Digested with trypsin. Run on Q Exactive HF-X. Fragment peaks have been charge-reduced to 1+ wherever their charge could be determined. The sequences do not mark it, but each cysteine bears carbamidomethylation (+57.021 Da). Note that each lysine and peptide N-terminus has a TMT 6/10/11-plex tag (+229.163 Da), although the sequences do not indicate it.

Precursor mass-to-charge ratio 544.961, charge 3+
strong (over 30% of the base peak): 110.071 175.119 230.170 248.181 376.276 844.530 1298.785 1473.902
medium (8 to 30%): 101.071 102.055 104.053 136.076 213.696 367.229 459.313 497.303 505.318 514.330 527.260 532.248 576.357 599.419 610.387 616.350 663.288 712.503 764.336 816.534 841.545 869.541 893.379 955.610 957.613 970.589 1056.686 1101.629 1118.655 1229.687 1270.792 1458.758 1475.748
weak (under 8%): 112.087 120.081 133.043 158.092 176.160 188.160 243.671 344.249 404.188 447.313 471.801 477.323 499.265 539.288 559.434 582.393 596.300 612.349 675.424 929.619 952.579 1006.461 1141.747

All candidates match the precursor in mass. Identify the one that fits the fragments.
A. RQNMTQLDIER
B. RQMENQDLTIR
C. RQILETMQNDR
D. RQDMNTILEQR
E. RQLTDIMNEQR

Option C. b and y ions with a match: 3 for A, 3 for B, 13 for C, 3 for D and 4 for E.

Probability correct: 0.99
Fragment matches:
101.071: immonium Q
102.055: immonium E
104.053: immonium M
112.087: immonium R-17
158.092: y1-17
175.119: y1
230.170: whole tag
404.188: y3
497.303: b2-17
514.330: b2
532.248: y4
539.288: parent-17^3
599.419: a3
610.387: b3-17
663.288: y5
764.336: y6
841.545: a5
869.541: b5
893.379: y7
952.579: b6-18
970.589: b6
1006.461: y8
1101.629: b7
1229.687: b8
1458.758: b10